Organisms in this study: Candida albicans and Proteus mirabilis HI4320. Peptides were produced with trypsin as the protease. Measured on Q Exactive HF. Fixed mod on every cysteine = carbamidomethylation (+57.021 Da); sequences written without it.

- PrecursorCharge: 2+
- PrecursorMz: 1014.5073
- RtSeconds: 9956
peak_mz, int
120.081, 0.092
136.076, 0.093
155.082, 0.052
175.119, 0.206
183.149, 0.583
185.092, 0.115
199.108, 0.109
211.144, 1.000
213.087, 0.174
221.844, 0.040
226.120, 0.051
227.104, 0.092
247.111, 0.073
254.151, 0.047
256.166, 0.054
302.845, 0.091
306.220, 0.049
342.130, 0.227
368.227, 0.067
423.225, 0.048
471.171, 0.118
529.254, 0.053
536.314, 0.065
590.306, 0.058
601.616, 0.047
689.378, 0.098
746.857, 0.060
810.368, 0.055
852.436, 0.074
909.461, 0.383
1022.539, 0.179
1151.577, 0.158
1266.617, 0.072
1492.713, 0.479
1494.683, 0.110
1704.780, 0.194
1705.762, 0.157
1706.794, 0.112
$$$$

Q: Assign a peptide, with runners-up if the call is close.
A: LPIPDPEDELGYVMNAVR, probability 99%

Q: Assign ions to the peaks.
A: 136.08 (imm. Y), 175.12 (y1), 183.15 (a2), 185.09 (int. PD-CO), 199.11 (int. PE-CO), 211.14 (b2), 213.09 (int. PD), 227.10 (int. PE), 306.22 (b3-H2O), 342.13 (int. DPE), 423.23 (int. PIPD), 471.17 (int. PEDE), 536.31 (b5), 590.31 (y5), 689.38 (y6), 746.86 (y13 2+), 852.44 (y7), 909.46 (y8), 1022.54 (y9), 1151.58 (y10), 1266.62 (y11), 1492.71 (y13), 1704.78 (y15)

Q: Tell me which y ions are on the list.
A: y1, y5, y6, y7, y8, y9, y10, y11, y13 and y15.